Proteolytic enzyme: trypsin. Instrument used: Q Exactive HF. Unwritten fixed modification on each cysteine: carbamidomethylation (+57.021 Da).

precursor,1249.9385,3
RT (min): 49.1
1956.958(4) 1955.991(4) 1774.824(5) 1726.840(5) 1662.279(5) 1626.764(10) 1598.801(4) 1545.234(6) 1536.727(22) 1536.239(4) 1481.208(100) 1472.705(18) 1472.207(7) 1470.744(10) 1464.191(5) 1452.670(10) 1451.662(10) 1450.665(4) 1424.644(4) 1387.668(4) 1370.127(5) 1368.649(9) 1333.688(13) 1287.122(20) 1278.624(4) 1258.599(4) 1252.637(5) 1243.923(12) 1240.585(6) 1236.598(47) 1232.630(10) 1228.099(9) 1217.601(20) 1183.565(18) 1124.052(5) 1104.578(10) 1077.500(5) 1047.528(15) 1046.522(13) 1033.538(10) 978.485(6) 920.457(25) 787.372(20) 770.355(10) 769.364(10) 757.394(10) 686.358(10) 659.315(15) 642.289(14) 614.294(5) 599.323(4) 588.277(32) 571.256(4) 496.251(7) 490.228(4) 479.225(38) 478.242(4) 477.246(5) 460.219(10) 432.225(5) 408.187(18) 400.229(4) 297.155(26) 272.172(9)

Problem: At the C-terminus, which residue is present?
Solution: R, arginine.

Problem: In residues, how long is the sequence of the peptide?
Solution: The peptide is 32 residues long.

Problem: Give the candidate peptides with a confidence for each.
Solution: QAPQAYQPQYTPQYQTQQQHTQAIYASAQQPR
How sure: 99%
Lower-ranked matches: none

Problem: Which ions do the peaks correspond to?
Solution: 272.172 -> y(2)+, 297.155 -> b(3)+, 400.229 -> y(3)+, 408.187 -> b(4)-NH3+, 460.219 -> PQAY internal, 478.242 -> b(5)-H2O+, 479.225 -> b(5)-NH3+, 490.228 -> PQYT internal, 496.251 -> b(5)+, 588.277 -> PQAYQ internal, 599.323 -> y(5)+, 642.289 -> b(6)-NH3+, 659.315 -> b(6)+, 686.358 -> y(6)+, 757.394 -> y(7)+, 769.364 -> b(7)-H2O+, 770.355 -> b(7)-NH3+, 787.372 -> b(7)+, 920.457 -> y(8)+, 978.485 -> y(17)++, 1033.538 -> y(9)+, 1104.578 -> y(10)+, 1124.052 -> y(19)++, 1183.565 -> y(30)+++, 1228.099 -> y(21)-NH3++, 1232.630 -> y(11)+, 1236.598 -> y(21)++, 1243.923 -> parent-H2O+++, 1258.599 -> b(21)++, 1278.624 -> y(22)-NH3++, 1287.122 -> y(22)++, 1333.688 -> y(12)+, 1368.649 -> y(23)++, 1470.744 -> y(13)+, 1472.207 -> y(25)-H2O++, 1472.705 -> y(25)-NH3++, 1481.208 -> y(25)++, 1536.239 -> y(26)-H2O++, 1536.727 -> y(26)-NH3++, 1545.234 -> y(26)++, 1598.801 -> y(14)+, 1626.764 -> y(27)++, 1662.279 -> y(28)++, 1726.840 -> y(15)+, 1774.824 -> y(30)++, 1955.991 -> y(17)+